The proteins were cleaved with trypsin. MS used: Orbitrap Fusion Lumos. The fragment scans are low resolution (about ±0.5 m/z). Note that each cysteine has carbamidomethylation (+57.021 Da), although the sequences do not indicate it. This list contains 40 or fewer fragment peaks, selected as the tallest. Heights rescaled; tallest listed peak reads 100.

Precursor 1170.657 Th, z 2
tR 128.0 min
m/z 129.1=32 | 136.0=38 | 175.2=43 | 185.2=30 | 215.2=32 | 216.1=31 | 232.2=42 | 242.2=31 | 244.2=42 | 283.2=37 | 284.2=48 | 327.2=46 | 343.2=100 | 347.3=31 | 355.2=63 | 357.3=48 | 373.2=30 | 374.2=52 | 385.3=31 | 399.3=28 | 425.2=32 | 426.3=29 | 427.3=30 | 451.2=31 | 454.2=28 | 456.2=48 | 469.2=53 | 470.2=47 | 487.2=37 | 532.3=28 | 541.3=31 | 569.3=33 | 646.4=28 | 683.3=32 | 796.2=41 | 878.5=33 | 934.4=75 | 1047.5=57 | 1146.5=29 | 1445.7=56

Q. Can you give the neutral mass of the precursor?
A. 2339.299 Da, found by subtracting 1.00728 from the m/z and multiplying the difference by 2.

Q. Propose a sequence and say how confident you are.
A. VDQLINLVGELVITQSMLAQR [very high, 99%]

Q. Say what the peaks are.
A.
175.2 → y1
374.2 → y3
487.2 → y4
934.4 → y8
1047.5 → y9
1146.5 → y10
1445.7 → y13
215.2 → b2
343.2 → b3
456.2 → b4
569.3 → b5
683.3 → b6
469.2 → y4-H2O
878.5 → b8-NH3
541.3 → a5

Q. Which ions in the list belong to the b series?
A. b2, b3, b4, b5 and b6.

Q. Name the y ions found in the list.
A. y1, y3, y4, y8, y9, y10 and y13.